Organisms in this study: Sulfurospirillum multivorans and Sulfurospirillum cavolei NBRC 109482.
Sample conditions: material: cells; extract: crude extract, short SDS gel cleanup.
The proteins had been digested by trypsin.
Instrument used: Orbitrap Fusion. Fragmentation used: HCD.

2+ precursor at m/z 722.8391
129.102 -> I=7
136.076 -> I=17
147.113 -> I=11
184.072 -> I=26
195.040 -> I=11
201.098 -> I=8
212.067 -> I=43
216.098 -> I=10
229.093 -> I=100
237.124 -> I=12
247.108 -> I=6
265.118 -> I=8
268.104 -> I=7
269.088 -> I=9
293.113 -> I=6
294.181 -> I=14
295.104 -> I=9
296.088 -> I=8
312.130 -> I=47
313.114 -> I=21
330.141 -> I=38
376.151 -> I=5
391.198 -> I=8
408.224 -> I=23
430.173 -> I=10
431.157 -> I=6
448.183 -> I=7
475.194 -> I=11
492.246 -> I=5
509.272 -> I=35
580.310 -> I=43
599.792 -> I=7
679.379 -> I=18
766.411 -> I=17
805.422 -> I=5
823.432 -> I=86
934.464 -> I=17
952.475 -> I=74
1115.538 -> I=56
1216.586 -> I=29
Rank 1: NNTYEGSVATNFK
Estimated probability: 99%
Mods: none | Molecular formula: C62H93N17O23 | Precursor error: +0.4 ppm | Bonds covered: 11 of 12 | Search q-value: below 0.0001 | Source protein: ATP synthase subunit delta (atpH, A0AA86ALX9) | Protein positions: 101-113 | Precursor neutral mass: 1443.664 Da
Fragment matches: 129.102: y1-H2O | 136.076: imm. Y | 147.113: y1 | 201.098: a2 | 212.067: b2-NH3 | 216.098: internal NT | 229.093: b2 | 237.124: internal TY-CO | 247.108: internal TY-H2O | 265.118: internal TY | 293.113: internal YE | 294.181: y2 | 312.130: b3-H2O | 313.114: b3-NH3 | 330.141: b3 | 391.198: y3-NH3 | 408.224: y3 | 475.194: b4-H2O | 492.246: y4-NH3 | 509.272: y4 | 580.310: y5 | 599.792: y11-H2O 2+ | 679.379: y6 | 766.411: y7 | 805.422: y8-H2O | 823.432: y8 | 934.464: y9-H2O | 952.475: y9 | 1115.538: y10 | 1216.586: y11